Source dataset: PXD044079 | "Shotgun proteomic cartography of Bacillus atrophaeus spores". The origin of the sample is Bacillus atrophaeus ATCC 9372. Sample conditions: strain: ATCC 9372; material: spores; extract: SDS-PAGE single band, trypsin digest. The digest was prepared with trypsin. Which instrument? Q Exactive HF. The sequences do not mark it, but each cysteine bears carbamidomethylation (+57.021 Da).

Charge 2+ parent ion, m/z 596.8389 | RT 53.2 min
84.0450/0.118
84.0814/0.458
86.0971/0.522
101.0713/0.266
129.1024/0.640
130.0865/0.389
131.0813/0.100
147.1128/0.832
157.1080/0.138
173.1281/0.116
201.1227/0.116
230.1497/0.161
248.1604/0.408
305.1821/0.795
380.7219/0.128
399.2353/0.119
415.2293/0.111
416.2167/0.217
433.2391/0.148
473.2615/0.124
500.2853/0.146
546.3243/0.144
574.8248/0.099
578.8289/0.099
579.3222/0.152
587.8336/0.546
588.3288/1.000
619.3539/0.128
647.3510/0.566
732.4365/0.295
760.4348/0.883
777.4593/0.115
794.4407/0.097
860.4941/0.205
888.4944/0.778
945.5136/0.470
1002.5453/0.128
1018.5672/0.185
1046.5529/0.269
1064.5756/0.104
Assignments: 588.3288 parent-NH3^2+ | 760.4348 b6 | 147.1128 y1 | 305.1821 y3 | 888.4944 b7 | 129.1024 y1-H2O | 647.3510 b5 | 587.8336 parent-H2O^2+ | 86.0971 imm L/I | 945.5136 b8 | 84.0814 imm K-NH3 | 248.1604 y2 | 130.0865 y1-NH3 | 732.4365 a6 | 101.0713 imm Q | 416.2167 y4-NH3 | 860.4941 a7 | 230.1497 y2-H2O | 433.2391 y4 | 500.2853 b4 | 546.3243 y5 | 380.7219 b6^2+ | 619.3539 a5 | 473.2615 b8^2+ | 399.2353 b3 | 84.0450 imm E-H2O | 415.2293 y4-H2O | 794.4407 y7
Candidate sequences:
1. RLETFLQGTK | almost certain
Modifications: none
Calculated mass: 1191.6612 Da
Mass error: +1.7 ppm
Matched intensity: 87%
Bond coverage: 7 of 9
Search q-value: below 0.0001
Precursor neutral mass: 1191.663 Da